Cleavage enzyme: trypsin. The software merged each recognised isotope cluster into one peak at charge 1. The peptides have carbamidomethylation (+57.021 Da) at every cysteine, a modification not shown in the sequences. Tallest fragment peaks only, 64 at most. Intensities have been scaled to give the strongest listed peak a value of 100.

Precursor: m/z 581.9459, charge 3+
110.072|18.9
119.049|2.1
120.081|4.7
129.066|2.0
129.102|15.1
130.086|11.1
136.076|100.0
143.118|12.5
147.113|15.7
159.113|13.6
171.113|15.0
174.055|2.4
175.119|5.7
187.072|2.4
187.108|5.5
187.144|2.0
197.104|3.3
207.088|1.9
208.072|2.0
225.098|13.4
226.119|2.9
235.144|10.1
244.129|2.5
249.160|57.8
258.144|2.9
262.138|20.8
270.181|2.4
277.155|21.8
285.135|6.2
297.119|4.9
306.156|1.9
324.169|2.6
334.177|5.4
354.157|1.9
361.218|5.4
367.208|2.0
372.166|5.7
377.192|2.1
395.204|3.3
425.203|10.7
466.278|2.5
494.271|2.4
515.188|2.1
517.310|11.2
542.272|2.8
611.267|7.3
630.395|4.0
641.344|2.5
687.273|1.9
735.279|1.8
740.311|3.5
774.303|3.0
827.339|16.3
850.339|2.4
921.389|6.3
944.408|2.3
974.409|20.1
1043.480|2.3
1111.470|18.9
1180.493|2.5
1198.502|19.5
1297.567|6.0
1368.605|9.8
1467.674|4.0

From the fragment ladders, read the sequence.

The uncharged mass of the precursor at m/z 581.9459 (3+) is 1742.816 Da.

y series, reading in from the C-terminus, initial value water plus a proton (19.018):
y1 147.113: +128.095 = K
y2 262.138: +115.025 = D
y3 425.203: +163.065 = Y
y 611.267: +186.064 = perhaps W, or A + D, or E + G (order unknown)
y 740.311: +129.044 = E
y 827.339: +87.028 = S
y 974.409: +147.070 = F
y 1111.470: +137.061 = H
y 1198.502: +87.032 = S
y 1297.567: +99.065 = V
y 1368.605: +71.038 = A
y 1467.674: +99.069 = V
Last y ion to whole peptide (MH+): 276.15 = perhaps L/I + Y (order unknown)

Putting the steps together: [276.15 Da]VAVSHFSE[186.064 Da]YDK. This is not a full sequence.

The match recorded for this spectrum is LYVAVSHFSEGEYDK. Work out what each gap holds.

Gap 276.15 -> LY (276.147)
Gap 186.064 -> GE (186.064)
Total: 1742.815 Da calculated, 1742.816 Da from the precursor.

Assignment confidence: 99%
What each peak is: 110.072 -> H immonium | 120.081 -> F immonium | 129.102 -> y1-H2O | 130.086 -> y1-NH3 | 136.076 -> Y immonium | 143.118 -> int. VA-CO | 147.113 -> y1 | 159.113 -> int. VS-CO | 171.113 -> int. VA | 187.072 -> int. EG | 187.108 -> int. VS | 197.104 -> int. SH-CO | 207.088 -> int. SH-H2O | 225.098 -> int. SH | 244.129 -> y2-H2O | 249.160 -> a2 | 258.144 -> int. AVS | 262.138 -> y2 | 270.181 -> int. VAV | 277.155 -> b2 | 285.135 -> int. HF | 306.156 -> int. VSH-H2O | 324.169 -> int. VSH | 334.177 -> int. YVA | 354.157 -> int. SHF-H2O | 372.166 -> int. SHF | 395.204 -> int. AVSH | 425.203 -> y3 | 611.267 -> y5 | 740.311 -> y6 | 827.339 -> y7 | 974.409 -> y8 | 1111.470 -> y9 | 1180.493 -> y10-H2O | 1198.502 -> y10 | 1297.567 -> y11 | 1368.605 -> y12 | 1467.674 -> y13